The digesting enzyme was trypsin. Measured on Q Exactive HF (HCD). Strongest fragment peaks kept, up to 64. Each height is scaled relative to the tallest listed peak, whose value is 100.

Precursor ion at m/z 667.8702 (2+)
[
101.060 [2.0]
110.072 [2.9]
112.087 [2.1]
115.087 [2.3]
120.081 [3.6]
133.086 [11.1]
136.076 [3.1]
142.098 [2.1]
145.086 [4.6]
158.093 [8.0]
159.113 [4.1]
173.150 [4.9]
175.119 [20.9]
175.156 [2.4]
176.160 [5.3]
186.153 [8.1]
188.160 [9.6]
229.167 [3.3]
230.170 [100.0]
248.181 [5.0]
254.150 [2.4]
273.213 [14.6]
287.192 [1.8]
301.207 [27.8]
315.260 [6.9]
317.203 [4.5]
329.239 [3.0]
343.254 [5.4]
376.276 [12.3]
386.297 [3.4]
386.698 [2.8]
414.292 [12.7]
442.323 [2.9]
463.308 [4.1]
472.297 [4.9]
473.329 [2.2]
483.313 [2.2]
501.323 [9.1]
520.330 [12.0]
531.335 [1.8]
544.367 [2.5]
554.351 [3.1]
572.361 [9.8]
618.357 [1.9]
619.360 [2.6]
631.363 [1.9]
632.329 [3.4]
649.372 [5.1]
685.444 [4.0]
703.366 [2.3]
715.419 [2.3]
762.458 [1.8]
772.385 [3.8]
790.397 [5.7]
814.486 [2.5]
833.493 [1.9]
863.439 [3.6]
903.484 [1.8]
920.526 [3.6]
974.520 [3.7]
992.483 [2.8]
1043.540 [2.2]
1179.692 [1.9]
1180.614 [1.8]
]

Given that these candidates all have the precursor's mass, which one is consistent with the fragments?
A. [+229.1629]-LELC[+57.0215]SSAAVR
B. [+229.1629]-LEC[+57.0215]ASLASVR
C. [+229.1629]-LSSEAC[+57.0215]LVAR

Answer: B

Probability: 99%
Assigned peaks:
| m/z | ion |
|---|---|
| 112.087 | Imm-R-NH3 |
| 158.093 | y1-NH3 |
| 175.119 | y1 |
| 230.170 | tag ion |
| 315.260 | a1 |
| 343.254 | b1 |
| 472.297 | b2 |
| 632.329 | b3 |
| 703.366 | b4 |
| 772.385 | b5-H2O |
| 790.397 | b5 |
| 863.439 | y8 |
| 903.484 | b6 |
| 974.520 | b7 |
| 992.483 | y9 |
| 1043.540 | b8-H2O |
Probably mixed in: [+229.1629]-ALSAIEGSK[+229.1629] (2+), giving y1 376.276, b2 414.292, y2 463.308, b3 501.323, y3 520.330, b4 572.361, y4 649.372, b5 685.444, y5 762.458, b6 814.486, y6 833.493, y7 920.526